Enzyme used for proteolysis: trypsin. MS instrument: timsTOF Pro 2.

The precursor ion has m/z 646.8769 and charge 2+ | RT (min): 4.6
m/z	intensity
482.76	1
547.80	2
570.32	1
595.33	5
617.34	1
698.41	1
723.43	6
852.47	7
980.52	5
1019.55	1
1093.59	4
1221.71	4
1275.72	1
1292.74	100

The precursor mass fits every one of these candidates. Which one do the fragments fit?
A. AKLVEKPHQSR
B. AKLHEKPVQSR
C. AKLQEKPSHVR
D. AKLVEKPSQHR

AKLQEKPSHVR, labeled C.

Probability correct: 0.99
Ions assigned: y5 (595.33), y6 (723.43), y7 (852.47), y8 (980.52), y9 (1093.59), y10 (1221.71), b5 (570.32), b6 (698.41), b9 (1019.55), precursor (1292.74)